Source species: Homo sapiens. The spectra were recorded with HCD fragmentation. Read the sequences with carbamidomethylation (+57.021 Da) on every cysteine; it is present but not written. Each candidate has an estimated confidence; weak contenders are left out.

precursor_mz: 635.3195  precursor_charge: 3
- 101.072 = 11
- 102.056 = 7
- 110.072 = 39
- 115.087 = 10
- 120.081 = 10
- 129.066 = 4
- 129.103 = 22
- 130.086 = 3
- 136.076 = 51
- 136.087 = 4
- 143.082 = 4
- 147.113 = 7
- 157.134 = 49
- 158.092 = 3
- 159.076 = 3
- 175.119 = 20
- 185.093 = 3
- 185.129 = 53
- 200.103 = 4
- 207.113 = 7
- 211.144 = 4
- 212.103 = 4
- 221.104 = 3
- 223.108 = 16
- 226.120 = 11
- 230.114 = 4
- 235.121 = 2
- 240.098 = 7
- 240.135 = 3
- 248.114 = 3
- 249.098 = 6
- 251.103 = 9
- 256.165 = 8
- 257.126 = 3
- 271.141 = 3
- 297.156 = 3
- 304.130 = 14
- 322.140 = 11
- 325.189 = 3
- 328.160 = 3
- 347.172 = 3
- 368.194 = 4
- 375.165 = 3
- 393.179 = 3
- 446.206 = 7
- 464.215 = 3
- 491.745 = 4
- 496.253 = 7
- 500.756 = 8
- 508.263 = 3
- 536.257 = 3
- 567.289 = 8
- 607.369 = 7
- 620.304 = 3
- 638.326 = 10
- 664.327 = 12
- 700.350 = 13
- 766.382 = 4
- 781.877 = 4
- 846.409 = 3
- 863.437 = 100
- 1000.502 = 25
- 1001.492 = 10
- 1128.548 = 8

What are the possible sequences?
LAASYAAQQHPQAAASYR - 99%

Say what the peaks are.
mz,ion
863.437,y8
185.129,b2
136.076,Imm-Y
157.134,a2
110.072,Imm-H
1000.502,y9
175.119,y1
223.108,internal SY-28
304.130,internal ASY-18
664.327,y12^2
101.072,Imm-Q
322.140,internal ASY
226.120,internal PQ
115.087,internal AA-28
638.326,y6
251.103,internal SY
500.756,y9^2
567.289,y5
256.165,b3
1128.548,y10
496.253,y4
200.103,internal AQ
766.382,y7
143.082,internal AA
212.103,internal AAS-18
230.114,internal AAS
368.194,internal PQAA
491.745,y9-18^2
393.179,internal AASY
271.141,internal AAQ
158.092,y1-17
328.160,internal AQQ
159.076,internal AS
297.156,internal PQA
846.409,y8-17
620.304,y6-18
257.126,internal QQ
325.189,b4-18
235.121,internal HP

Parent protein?
RNA-binding protein 14 (RBM14, Q96PK6), residues 524 to 541.

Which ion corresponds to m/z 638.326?
m/z 638.326 represents y6, namely the last 6 residues (AAASYR), charge 1+.

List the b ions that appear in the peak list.
b2 and b3.

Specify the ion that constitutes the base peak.
The m/z 863.437 peak is y8, meaning the last 8 residues (PQAAASYR), charge 1+.